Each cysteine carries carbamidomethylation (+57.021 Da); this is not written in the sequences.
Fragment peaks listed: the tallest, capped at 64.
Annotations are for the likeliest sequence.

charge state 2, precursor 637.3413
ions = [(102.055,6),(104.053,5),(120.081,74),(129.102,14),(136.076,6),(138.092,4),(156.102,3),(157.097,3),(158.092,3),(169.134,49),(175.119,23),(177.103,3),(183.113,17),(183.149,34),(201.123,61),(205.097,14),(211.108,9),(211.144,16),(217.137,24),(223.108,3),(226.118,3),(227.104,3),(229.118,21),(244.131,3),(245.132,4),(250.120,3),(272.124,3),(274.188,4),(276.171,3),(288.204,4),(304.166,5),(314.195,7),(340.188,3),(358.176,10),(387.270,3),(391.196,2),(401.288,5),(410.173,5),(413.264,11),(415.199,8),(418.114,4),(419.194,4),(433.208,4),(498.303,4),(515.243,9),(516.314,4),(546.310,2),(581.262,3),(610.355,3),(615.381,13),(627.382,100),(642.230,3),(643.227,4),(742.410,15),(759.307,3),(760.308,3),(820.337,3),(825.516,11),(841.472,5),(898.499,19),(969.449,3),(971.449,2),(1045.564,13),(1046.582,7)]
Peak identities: 102.055 = a_1 | 120.081 = immonium F | 129.102 = internal GV-CO | 157.097 = internal GV | 158.092 = y_1-NH3 | 175.119 = y_1 | 177.103 = internal FG-CO | 201.123 = a_2 | 205.097 = internal FG | 211.108 = b_2-H2O | 227.104 = internal PE | 229.118 = b_2 | 272.124 = internal GVD | 288.204 = y_2 | 304.166 = internal VFG | 314.195 = y_5^2 | 340.188 = internal PEL | 358.176 = b_3-H2O | 401.288 = y_3 | 415.199 = b_4-H2O | 419.194 = internal FGVD | 433.208 = b_4 | 610.355 = y_5-NH3 | 627.382 = y_5 | 742.410 = y_6 | 841.472 = y_7 | 898.499 = y_8 | 1045.564 = y_9
Interpretation: EVFGVDPELIR
ID confidence: secure
Modifications: none; Calculated mass: 1272.6714 Da; Mass error: -2.6 ppm; Explained intensity: 61%; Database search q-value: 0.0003; Protein match: Beta-Ala-His dipeptidase (CNDP1, B5X118); Residues: 400-410; Precursor neutral mass: 1272.668 Da

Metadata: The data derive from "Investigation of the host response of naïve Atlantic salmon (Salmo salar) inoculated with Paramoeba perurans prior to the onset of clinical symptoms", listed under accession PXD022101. Sample origin: Salmo salar. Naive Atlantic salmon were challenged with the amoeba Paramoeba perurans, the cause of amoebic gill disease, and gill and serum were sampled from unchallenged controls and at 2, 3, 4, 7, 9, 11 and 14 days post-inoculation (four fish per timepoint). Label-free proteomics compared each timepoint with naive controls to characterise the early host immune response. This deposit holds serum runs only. Peptides were produced with trypsin as the protease. Mass spectrometer: Q Exactive. Fragmentation method: HCD.